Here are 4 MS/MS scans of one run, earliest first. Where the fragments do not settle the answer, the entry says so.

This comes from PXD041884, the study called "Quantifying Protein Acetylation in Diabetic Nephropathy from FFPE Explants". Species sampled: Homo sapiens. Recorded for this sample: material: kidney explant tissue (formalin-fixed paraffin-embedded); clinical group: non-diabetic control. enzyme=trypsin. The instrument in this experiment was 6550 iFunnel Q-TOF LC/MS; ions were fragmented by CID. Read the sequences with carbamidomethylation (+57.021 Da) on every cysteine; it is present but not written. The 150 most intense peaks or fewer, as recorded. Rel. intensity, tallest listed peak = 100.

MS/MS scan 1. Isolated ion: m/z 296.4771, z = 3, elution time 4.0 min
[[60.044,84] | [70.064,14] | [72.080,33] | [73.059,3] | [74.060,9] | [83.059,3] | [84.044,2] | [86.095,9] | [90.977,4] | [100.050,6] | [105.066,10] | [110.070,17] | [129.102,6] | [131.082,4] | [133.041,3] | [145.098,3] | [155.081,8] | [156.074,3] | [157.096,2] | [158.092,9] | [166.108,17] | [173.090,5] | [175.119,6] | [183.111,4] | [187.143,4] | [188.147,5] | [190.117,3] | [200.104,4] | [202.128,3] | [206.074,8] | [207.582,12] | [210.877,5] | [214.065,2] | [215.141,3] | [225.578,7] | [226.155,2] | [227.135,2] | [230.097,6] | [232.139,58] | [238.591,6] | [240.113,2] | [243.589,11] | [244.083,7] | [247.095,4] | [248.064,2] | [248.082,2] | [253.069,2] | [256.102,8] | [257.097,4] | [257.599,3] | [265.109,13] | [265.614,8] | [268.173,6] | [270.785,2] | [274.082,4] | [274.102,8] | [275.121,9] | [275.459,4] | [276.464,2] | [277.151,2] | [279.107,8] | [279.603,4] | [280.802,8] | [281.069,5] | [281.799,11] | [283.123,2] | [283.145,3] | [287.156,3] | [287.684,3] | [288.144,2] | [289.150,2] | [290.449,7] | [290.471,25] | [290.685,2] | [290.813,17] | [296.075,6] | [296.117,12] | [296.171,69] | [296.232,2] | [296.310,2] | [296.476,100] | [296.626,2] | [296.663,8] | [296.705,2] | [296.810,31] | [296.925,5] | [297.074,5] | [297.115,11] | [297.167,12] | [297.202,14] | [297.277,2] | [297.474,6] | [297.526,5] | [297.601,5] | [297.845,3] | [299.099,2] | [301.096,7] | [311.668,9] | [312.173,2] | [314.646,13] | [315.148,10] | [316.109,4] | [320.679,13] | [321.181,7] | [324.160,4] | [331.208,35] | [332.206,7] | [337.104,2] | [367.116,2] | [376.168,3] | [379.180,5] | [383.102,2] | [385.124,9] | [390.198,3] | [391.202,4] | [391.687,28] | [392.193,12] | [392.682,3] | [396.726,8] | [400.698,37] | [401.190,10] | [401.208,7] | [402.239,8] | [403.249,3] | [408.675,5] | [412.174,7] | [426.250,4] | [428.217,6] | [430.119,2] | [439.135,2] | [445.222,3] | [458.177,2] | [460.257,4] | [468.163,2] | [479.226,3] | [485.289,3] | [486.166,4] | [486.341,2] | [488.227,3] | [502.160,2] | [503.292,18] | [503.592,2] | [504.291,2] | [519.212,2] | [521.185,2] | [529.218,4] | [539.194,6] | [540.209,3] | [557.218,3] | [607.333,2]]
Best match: SCHTAVGR
P(correct): 99%
From protein: Serotransferrin (TF, P02787) | Taxon: Homo sapiens | Measured neutral mass: 886.409 Da
Explained peaks: 60.044 -> a1, 72.080 -> imm. V, 74.060 -> imm. T, 110.070 -> imm. H, 129.102 -> internal-VG-CO, 133.041 -> imm. C(cam), 145.098 -> internal-TA-CO, 155.081 -> internal-TA-H2O, 157.096 -> internal-VG, 158.092 -> y1-NH3, 166.108 -> y3++, 173.090 -> internal-TA, 175.119 -> y1, 232.139 -> y2, 243.589 -> b4++, 279.107 -> b5++, 290.471 -> p-H2O+++, 296.476 -> p+++, 311.668 -> y6-H2O++, 312.173 -> y6-H2O++ 13C, 320.679 -> y6++, 321.181 -> y6++ 13C, 331.208 -> y3, 367.116 -> b3-H2O, 385.124 -> b3, 391.687 -> y7-H2O++, 400.698 -> y7++, 402.239 -> y4, 458.177 -> a4, 468.163 -> b4-H2O, 485.289 -> y5-H2O, 486.166 -> b4, 503.292 -> y5, 504.291 -> y5 13C, 529.218 -> a5, 539.194 -> b5-H2O, 557.218 -> b5

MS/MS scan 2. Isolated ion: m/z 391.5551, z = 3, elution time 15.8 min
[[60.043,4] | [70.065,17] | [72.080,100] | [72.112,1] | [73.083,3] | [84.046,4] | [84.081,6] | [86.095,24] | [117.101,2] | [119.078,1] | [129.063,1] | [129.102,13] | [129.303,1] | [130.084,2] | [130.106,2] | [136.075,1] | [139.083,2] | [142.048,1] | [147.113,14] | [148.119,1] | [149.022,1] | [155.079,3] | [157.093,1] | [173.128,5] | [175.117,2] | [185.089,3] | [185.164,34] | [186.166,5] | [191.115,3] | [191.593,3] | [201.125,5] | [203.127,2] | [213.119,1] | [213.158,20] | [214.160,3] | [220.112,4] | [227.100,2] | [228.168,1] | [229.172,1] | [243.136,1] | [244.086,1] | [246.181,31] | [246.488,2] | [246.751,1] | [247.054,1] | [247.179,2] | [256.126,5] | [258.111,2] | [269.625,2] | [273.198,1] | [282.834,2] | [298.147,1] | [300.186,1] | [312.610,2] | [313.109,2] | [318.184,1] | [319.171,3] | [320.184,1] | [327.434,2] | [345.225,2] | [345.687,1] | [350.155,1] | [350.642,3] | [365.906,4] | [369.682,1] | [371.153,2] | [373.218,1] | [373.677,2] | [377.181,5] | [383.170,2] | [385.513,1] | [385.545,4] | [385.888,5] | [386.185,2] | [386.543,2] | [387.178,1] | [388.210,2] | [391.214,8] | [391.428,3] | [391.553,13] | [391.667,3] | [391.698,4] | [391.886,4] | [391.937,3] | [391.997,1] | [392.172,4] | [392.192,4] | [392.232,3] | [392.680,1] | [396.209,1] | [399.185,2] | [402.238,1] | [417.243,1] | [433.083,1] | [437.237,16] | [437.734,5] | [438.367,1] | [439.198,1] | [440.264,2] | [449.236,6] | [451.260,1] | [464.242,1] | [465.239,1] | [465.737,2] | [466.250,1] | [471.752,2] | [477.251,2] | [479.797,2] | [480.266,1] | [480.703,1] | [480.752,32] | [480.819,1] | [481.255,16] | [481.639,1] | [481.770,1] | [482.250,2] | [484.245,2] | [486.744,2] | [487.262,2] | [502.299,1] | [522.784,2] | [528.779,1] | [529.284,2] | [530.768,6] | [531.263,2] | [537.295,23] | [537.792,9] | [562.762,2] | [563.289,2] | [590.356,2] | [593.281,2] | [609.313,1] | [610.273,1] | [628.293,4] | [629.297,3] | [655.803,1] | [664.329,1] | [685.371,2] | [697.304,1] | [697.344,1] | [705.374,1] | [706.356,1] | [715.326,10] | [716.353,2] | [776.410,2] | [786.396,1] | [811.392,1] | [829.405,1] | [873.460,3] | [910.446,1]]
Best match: VLSLEEDVLR
P(correct): 55%
Measured neutral mass: 1171.643 Da
Explained peaks: 60.043 -> imm. S, 72.080 -> imm. V, 73.083 -> imm. V 13C, 86.095 -> imm. L/I, 175.117 -> y1, 185.164 -> a2, 186.166 -> a2 13C, 213.158 -> b2, 214.160 -> b2 13C, 243.136 -> y4-NH3++, 300.186 -> b3, 385.545 -> p-H2O+++, 385.888 -> p-NH3+++, 391.553 -> p+++, 391.886 -> p+++ 13C, 437.237 -> y7++, 437.734 -> y7++ 13C, 471.752 -> y8-H2O++, 480.752 -> y8++, 481.255 -> y8++ 13C, 502.299 -> y4, 528.779 -> y9-NH3++, 537.295 -> y9++, 537.792 -> y9++ 13C, 786.396 -> b7, 873.460 -> y7

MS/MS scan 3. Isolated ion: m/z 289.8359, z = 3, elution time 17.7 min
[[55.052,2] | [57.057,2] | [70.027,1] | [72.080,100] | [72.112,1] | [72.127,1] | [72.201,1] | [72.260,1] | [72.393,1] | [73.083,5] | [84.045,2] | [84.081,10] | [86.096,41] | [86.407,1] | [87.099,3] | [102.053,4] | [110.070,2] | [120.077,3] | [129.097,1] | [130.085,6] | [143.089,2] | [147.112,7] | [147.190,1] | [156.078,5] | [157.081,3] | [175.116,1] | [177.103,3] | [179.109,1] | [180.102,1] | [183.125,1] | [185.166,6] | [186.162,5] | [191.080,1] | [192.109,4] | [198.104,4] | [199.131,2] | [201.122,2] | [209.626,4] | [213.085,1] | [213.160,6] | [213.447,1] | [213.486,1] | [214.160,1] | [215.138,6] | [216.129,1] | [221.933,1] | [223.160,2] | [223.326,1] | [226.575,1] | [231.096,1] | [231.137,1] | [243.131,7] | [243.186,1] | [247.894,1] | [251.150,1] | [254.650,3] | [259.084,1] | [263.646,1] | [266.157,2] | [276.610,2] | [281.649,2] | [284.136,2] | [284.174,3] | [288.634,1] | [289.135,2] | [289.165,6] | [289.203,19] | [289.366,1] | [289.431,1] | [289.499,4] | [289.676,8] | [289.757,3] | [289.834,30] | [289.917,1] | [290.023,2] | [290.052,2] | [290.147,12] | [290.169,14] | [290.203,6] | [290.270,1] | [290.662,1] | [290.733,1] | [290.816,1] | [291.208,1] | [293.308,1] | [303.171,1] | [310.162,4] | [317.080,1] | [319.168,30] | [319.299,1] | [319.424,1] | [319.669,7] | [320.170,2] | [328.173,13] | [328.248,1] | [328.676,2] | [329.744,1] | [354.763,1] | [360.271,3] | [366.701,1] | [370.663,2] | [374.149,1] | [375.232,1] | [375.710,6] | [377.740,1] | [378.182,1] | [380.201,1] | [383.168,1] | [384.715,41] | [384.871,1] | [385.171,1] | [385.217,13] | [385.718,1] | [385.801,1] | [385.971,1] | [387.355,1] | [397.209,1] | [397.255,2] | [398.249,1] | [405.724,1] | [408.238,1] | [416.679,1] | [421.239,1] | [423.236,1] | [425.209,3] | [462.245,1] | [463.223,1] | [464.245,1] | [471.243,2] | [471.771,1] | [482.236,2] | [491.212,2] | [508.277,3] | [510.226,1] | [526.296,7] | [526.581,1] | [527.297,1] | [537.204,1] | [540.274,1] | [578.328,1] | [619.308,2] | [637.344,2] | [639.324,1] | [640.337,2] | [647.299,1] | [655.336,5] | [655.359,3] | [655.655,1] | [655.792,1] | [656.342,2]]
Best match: VLEELHK
P(correct): 99%
From protein: Isoform 6 of Tropomyosin alpha-1 chain (TPM1, P09493-6) | Taxon: Homo sapiens | Measured neutral mass: 866.486 Da
Explained peaks: 72.080 -> imm. V, 84.045 -> imm. E-H2O, 84.081 -> imm. K-NH3, 86.096 -> imm. L/I, 87.099 -> imm. L/I 13C, 102.053 -> imm. E, 110.070 -> imm. H, 130.085 -> y1-NH3, 147.112 -> y1, 185.166 -> a2, 199.131 -> y3++, 213.160 -> b2, 215.138 -> internal-LE-CO, 243.131 -> internal-LE, 251.150 -> internal-LH, 254.650 -> y4-H2O++, 284.174 -> y2, 289.834 -> p+++, 319.168 -> y5-H2O++, 319.669 -> y5-H2O++ 13C, 320.170 -> y5-H2O++ 13C2, 328.173 -> y5++, 328.676 -> y5++ 13C, 375.710 -> y6-H2O++, 384.715 -> y6++, 385.217 -> y6++ 13C, 385.718 -> y6++ 13C2, 397.255 -> y3, 471.243 -> b4, 526.296 -> y4, 527.297 -> y4 13C, 655.336 -> y5

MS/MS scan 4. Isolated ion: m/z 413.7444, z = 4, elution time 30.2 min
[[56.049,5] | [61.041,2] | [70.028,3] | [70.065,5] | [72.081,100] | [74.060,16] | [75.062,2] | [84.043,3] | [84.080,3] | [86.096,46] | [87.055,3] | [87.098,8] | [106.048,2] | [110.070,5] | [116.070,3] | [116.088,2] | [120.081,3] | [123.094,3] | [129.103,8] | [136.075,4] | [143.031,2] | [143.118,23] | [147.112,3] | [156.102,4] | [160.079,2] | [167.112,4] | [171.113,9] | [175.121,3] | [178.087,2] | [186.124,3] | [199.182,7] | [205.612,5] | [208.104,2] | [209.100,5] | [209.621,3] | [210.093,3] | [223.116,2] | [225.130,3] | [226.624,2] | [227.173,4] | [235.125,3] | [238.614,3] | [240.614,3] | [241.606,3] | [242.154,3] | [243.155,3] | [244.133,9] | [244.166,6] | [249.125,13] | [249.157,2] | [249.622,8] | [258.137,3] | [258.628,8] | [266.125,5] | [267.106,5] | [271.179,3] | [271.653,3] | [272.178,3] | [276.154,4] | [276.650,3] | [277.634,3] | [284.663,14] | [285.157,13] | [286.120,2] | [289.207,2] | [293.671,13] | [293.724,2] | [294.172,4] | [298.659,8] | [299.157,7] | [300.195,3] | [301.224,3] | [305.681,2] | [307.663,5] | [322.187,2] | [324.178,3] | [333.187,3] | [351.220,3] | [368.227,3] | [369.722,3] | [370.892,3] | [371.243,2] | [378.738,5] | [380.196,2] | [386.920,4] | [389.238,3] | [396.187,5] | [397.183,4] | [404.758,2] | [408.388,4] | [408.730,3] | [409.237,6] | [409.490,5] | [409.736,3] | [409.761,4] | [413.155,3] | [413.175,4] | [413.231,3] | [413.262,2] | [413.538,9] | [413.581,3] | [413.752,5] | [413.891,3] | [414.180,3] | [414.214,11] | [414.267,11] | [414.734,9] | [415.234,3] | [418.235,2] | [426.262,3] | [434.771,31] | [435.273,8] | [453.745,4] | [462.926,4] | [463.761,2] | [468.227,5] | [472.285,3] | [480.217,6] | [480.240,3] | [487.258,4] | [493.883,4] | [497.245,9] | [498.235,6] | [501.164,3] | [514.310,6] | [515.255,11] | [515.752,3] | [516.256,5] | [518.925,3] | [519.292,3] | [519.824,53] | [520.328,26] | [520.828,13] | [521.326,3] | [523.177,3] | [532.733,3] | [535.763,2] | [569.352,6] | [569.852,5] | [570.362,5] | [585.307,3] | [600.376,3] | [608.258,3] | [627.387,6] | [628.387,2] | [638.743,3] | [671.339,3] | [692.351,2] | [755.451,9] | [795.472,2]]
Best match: GKNNTVGLIQLNRPK
P(correct): 99%
From protein: Enoyl-CoA hydratase, mitochondrial (ECHS1, P30084) | Taxon: Homo sapiens | Measured neutral mass: 1650.948 Da
Explained peaks: 70.065 -> imm. P, 72.081 -> imm. V, 74.060 -> y1++, 84.080 -> imm. K-NH3, 86.096 -> imm. L/I, 87.055 -> imm. N, 87.098 -> imm. L/I 13C, 129.103 -> y1-H2O, 143.118 -> internal-GL-CO, 147.112 -> y1, 171.113 -> internal-GL, 186.124 -> b2, 227.173 -> internal-LI, 244.166 -> y2, 249.125 -> b5-H2O++, 249.622 -> b5-NH3++, 258.137 -> b5++, 298.659 -> b6-H2O++, 305.681 -> y5-NH3++, 307.663 -> b6++, 369.722 -> y6-NH3++, 397.183 -> b4-NH3, 409.237 -> p-H2O++++, 409.490 -> p-NH3++++, 426.262 -> y7-NH3++, 434.771 -> y7++, 435.273 -> y7++ 13C, 487.258 -> a5, 497.245 -> b5-H2O, 498.235 -> b5-NH3, 514.310 -> y4, 515.255 -> b5, 516.256 -> b5 13C, 519.824 -> y9++, 520.328 -> y9++ 13C, 520.828 -> y9++ 13C2, 521.326 -> y9++ 13C3, 569.352 -> y10++, 569.852 -> y10++ 13C, 627.387 -> y5, 628.387 -> y5 13C, 671.339 -> b7, 755.451 -> y6